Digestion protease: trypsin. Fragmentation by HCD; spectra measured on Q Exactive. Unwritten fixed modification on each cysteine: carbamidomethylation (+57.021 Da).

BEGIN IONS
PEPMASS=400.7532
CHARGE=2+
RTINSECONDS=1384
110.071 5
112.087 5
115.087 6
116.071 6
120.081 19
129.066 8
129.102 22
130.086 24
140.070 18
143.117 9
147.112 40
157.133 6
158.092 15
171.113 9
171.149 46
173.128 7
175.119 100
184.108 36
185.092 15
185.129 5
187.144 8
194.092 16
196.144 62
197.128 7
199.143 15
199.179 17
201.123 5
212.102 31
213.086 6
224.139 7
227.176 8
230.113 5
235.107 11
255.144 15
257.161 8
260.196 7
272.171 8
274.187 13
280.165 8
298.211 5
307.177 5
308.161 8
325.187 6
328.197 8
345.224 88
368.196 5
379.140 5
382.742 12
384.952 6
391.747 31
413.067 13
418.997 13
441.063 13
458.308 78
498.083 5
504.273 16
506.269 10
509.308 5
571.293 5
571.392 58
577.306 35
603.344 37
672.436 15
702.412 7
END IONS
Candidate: QTIIAVR
Confidence: 99%
Other possibilities: nothing close
PTMs: none; Formula: C35H65N11O10; Bonds covered: 6 of 6; Measured neutral mass: 799.492 Da; Order not shown by the fragments: none
Assigned peaks:
- y1, 175.119
- y2, 274.187
- y3, 345.224
- y4, 458.308
- y5, 571.392
- y6, 672.436
- b2, 230.113
- y1-17, 158.092
- y2-17, 257.161
- y3-17, 328.197
- b2-18, 212.102
- b2-17, 213.086
- b3-18, 325.187
- b5-18, 509.308
- p-18^2, 391.747
- int AV-28, 143.117
- int IA-28, 157.133
- int AV, 171.113
- int IA, 185.129
- int II-28, 199.179
- int II, 227.176
- int IIA, 298.211
- R-17 immonium, 112.087